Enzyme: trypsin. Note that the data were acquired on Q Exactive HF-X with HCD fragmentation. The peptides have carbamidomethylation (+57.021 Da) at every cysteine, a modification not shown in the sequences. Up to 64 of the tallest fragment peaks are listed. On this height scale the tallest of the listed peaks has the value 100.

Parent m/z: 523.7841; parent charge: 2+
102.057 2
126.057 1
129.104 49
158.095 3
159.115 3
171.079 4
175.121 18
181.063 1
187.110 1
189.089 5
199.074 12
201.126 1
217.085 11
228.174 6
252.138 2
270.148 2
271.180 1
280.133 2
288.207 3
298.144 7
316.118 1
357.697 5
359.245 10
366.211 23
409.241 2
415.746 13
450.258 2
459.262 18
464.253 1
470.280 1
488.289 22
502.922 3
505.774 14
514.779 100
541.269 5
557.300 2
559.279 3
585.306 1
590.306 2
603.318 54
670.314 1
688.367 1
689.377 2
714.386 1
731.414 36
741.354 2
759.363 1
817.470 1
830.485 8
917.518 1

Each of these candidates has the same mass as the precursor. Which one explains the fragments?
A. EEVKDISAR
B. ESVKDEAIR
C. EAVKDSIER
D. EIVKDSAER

Answer B: ESVKDEAIR. Looking at matched b and y ions, we get 3 for A, 14 for B, 3 for C and 3 for D.

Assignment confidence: 99%
Ions assigned:
p-H2O++: 514.78
y5: 603.32
y6: 731.41
y6++: 366.21
y4: 488.29
y8++: 459.26
y1: 175.12
y7++: 415.75
b2-H2O: 199.07
b2: 217.09
y3: 359.25
y7: 830.49
b3-H2O: 298.14
internal-VK: 228.17
b5-H2O: 541.27
a2: 189.09
y6-NH3++: 357.70
internal-SV-CO: 159.12
y2: 288.21
y1-NH3: 158.10
b5: 559.28
a1: 102.06
b7-H2O: 741.35
y8-H2O++: 450.26
y6-NH3: 714.39
y8: 917.52
y2-NH3: 271.18
y4-H2O: 470.28
internal-DEA: 316.12
b6-H2O: 670.31
y5-H2O: 585.31
internal-SV: 187.11
b7: 759.36